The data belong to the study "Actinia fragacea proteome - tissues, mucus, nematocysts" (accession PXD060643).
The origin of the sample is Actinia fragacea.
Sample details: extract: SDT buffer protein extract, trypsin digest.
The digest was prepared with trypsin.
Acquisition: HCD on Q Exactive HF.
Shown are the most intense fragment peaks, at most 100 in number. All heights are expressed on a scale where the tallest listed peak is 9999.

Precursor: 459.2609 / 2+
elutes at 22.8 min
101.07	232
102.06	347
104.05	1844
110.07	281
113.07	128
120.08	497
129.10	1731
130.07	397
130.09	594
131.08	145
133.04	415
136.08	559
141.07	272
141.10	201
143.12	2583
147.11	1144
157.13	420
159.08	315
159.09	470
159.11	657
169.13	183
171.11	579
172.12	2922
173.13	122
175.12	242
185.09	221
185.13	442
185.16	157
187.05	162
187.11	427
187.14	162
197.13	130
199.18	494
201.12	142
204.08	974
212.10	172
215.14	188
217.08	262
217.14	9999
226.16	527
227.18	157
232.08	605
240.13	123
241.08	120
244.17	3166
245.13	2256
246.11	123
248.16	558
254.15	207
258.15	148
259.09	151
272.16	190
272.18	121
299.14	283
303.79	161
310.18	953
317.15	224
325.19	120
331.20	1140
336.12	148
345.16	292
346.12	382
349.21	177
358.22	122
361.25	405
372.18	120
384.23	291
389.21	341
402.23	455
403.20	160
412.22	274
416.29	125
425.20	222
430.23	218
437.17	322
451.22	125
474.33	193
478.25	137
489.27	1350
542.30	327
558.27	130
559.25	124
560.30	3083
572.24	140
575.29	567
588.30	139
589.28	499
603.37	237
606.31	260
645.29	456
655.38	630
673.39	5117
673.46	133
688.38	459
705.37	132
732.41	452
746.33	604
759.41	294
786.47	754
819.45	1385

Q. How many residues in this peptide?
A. It contains 9 residues.

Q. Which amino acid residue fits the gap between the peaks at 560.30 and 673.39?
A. Peak-to-peak difference 113.09; matches leucine or isoleucine (L/I), residue mass 113.08.

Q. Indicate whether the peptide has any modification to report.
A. Modifications to report: none.

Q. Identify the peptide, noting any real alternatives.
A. MIIASASPK 0.99

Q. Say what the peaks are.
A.
mz,ion
147.11,y_1
244.17,y_2
331.20,y_3
402.23,y_4
489.27,y_5
560.30,y_6
673.39,y_7
786.47,y_8
245.13,b_2
358.22,b_3
129.10,y_1-H2O
130.09,y_1-NH3
226.16,y_2-H2O
384.23,y_4-H2O
542.30,y_6-H2O
655.38,y_7-H2O
217.14,a_2
131.08,internal-AS-CO
141.07,internal-AS-H2O
157.13,internal-IA-CO
159.08,internal-AS
185.09,internal-SP
185.13,internal-IA
199.18,internal-II-CO
227.18,internal-II
246.11,internal-SAS
254.15,internal-IAS-H2O
272.16,internal-IAS
317.15,internal-ASAS
104.05,Imm-M
Likely interfering peptide: C[Carbamidomethyl]ALWNQK (2+, m/z 460.23): b_2 232.08, b_3 345.16, y_3 389.21, y_4 575.29, y_5 688.38, y_6 759.41